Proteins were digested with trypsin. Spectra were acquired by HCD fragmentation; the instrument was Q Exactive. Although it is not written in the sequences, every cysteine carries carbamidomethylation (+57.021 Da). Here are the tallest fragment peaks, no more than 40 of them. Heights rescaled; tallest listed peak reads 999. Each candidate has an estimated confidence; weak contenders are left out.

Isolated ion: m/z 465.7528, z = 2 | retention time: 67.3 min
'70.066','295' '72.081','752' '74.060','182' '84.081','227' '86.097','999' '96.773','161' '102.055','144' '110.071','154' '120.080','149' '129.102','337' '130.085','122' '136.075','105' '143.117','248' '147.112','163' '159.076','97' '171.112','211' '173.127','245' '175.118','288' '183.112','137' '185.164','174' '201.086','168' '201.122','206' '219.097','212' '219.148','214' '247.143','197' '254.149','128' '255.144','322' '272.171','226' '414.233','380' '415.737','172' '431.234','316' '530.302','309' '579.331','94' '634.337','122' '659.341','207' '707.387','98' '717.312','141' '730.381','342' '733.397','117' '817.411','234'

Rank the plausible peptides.
1. LSAEVGQAR, 99%

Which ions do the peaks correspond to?
y1 at 175.118, y4 at 431.234, y5 at 530.302, y6 at 659.341, y7 at 730.381, y8 at 817.411, b2 at 201.122, b2-18 at 183.112, b3-18 at 254.149, a2 at 173.127, int(SA) at 159.076, int(AE) at 201.086, imm. V at 72.081, imm. L/I at 86.097, imm. E at 102.055

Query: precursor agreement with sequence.
By calculation the m/z is 465.7538, which means an error of -2.1 ppm.

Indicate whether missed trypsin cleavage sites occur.
The peptide contains none.

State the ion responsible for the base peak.
The signal at m/z 86.097 is annotated imm. L/I: the immonium ion of leucine or isoleucine.

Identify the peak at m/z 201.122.
It is b2 at m/z 201.122: the first 2 residues (LS), charge 1+.